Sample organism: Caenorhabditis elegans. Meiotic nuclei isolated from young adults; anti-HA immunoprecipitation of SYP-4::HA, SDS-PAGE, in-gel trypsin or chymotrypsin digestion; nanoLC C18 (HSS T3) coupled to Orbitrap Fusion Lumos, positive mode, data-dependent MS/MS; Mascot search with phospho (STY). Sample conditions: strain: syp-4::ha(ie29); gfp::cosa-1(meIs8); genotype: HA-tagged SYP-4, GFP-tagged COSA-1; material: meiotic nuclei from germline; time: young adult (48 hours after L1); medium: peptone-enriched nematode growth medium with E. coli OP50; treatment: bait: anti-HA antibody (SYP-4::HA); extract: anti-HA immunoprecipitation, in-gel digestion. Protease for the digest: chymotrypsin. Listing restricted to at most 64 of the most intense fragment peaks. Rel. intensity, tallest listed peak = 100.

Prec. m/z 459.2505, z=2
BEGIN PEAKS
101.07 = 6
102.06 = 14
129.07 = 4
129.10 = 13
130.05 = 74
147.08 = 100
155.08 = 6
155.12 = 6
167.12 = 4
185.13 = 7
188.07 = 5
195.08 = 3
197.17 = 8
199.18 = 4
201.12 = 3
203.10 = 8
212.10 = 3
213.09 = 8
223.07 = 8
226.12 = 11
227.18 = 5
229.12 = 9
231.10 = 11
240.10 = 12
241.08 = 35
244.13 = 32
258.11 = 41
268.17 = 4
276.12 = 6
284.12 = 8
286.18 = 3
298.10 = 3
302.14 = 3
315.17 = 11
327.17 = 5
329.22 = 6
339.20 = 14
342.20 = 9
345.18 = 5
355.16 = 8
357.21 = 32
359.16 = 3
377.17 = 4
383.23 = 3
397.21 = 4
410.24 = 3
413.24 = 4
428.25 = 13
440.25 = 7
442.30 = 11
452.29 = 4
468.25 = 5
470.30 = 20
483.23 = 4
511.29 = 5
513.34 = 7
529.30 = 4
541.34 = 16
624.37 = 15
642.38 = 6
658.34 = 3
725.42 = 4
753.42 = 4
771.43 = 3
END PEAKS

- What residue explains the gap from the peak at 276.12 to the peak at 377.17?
  Measured gap 101.05 versus residue mass 101.05: a match to threonine (T).

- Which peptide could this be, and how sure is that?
  KDILATEQ (secure, 99%)

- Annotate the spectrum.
  imm. Q at 101.07, imm. E at 102.06, y1-H2O at 129.07, y1-NH3 at 130.05, y1 at 147.08, int LA at 185.13, int IL-CO at 199.18, int DI-CO at 201.12, int TE-CO at 203.10, int TE-H2O at 213.09, b2-H2O at 226.12, int IL at 227.18, int DI at 229.12, int TE at 231.10, b2 at 244.13, y2-H2O at 258.11, int LAT-H2O at 268.17, y2 at 276.12, int ATE-H2O at 284.12, int LAT at 286.18, int ATE at 302.14, a3 at 329.22, b3-H2O at 339.20, int DIL at 342.20, b3 at 357.21, y3-H2O at 359.16, y3 at 377.17, int DILA at 413.24, a4 at 442.30, b4-H2O at 452.29, b4 at 470.30, a5 at 513.34, b5 at 541.34, b6-H2O at 624.37, b6 at 642.38, b7-H2O at 753.42, b7 at 771.43

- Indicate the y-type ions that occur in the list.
  y1, y2 and y3.